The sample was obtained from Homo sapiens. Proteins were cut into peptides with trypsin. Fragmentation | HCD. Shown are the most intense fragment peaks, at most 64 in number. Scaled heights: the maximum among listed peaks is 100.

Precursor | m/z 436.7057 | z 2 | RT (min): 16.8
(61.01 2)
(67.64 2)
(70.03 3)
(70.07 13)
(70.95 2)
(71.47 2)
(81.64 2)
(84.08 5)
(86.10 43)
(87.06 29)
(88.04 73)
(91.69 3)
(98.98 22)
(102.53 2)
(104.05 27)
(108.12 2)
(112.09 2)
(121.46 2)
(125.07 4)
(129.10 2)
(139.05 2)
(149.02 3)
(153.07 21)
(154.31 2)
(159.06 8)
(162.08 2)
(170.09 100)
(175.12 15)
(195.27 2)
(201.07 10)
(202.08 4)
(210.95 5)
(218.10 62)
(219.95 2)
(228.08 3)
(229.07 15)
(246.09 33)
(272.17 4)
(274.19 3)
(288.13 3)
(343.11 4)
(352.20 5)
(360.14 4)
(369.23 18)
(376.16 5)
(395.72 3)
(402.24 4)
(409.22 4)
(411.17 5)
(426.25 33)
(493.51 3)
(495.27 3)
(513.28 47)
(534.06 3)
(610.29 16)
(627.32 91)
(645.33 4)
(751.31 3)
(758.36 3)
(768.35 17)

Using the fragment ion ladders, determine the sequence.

The uncharged mass of the precursor at m/z 436.7057 (2+) is 871.397 Da.

Take water plus a proton (19.018) as the start and read the y series from the C-terminus:
y1 175.12: +156.10 = R
y2 272.17: +97.05 = P
y3 369.23: +97.06 = P
y4 426.25: +57.02 = G
y5 513.28: +87.03 = S
y6 627.32: +114.04 = N
y7 758.36: +131.04 = M
From the end of the y ladder to the whole peptide (MH+): 114.04 = N

Stepping through the b ions from the N-terminus, beginning from a proton (1.007):
b2 246.09: +245.08 = a gap consistent with M + N
b3 360.14: +114.05 = N

The peptide assignment is NMNSGPPR, for which the calculated mass is 871.397 Da.

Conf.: secure
Labelled peaks: 175.12 is y1, 272.17 is y2, 369.23 is y3, 426.25 is y4, 513.28 is y5, 627.32 is y6, 758.36 is y7, 246.09 is b2, 360.14 is b3, 352.20 is y3-NH3, 409.22 is y4-NH3, 495.27 is y5-H2O, 610.29 is y6-NH3, 228.08 is b2-H2O, 229.07 is b2-NH3, 343.11 is b3-NH3, 87.06 is a1, 218.10 is a2, 202.08 is internal NS, 70.07 is P immonium, 104.05 is M immonium, 112.09 is R-NH3 immonium